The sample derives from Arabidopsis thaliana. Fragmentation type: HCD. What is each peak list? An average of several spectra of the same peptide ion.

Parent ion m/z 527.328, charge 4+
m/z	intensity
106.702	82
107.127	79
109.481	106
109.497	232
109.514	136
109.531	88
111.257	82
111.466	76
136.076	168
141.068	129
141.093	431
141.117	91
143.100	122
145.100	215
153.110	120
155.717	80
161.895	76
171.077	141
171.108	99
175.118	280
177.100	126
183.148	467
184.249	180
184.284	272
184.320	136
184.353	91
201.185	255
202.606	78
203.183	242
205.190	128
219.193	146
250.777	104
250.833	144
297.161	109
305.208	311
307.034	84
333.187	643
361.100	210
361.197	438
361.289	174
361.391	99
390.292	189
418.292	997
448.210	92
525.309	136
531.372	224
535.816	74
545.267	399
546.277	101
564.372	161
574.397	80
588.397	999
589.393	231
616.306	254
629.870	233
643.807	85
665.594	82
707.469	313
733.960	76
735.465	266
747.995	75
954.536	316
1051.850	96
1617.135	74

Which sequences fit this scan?
[iTRAQ8plex]-ILGFIPIK[iTRAQ8plex]APDSAR (high)

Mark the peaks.
y1: 175.118
tag ion: 305.208
y3: 333.187
a1: 390.292
b1: 418.292
y4: 448.210
b2: 531.372
y5: 545.267
y5 iso1: 546.277
b3: 588.397
b3 iso1: 589.393
y6: 616.306
y9^2: 629.870
a4: 707.469
b4: 735.465

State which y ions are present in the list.
y1, y3, y4, y5, y6 and y9.

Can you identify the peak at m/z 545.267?
The peak at m/z 545.267 belongs to y5, i.e. the last 5 residues (PDSAR), charge 1+.

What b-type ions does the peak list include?
b1, b2, b3 and b4.